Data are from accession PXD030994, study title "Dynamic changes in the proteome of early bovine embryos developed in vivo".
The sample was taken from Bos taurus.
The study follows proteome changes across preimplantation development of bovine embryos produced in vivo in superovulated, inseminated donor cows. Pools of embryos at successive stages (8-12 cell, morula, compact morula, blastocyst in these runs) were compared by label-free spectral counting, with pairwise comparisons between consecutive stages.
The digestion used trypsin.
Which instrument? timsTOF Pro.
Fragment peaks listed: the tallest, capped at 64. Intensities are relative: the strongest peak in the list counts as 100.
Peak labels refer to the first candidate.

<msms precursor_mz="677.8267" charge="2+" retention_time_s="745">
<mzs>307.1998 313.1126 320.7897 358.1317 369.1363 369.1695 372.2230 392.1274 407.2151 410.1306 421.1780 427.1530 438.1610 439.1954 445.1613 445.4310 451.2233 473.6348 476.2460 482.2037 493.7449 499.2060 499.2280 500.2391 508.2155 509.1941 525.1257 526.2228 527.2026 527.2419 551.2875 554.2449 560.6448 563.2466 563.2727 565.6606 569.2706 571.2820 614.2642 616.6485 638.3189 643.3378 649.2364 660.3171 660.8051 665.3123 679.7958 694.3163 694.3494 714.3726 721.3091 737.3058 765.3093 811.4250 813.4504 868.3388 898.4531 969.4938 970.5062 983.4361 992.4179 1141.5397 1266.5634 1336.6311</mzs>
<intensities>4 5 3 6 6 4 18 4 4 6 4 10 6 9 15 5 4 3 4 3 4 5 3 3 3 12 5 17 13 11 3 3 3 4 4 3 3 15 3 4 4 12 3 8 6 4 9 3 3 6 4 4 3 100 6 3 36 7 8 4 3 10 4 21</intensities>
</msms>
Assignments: {"372.2230": "y4", "643.3378": "y7 +AAE", "714.3726": "y8 +A", "811.4250": "y9 +P", "898.4531": "y10 +S", "969.4938": "y11 +A", "1141.5397": "y13 +GD", "983.4361": "b11", "476.2460": "y11-H2O++", "369.1363": "b4-NH3", "439.1954": "b5-H2O", "526.2228": "b6-H2O", "527.2026": "b6-NH3", "694.3163": "b8-H2O", "358.1317": "NGDA internal"}
Plausible peptides: {"VNGDASPAAAEPGAK": 0.99}
Elemental formula: C56H91N17O22; Precursor error: -10.0 ppm; Explained intensity: 48%; Bonds covered: 7 of 14; From protein: Myristoylated alanine-rich C-kinase substrate (MARCKS, P12624); Neutral mass: 1353.639 Da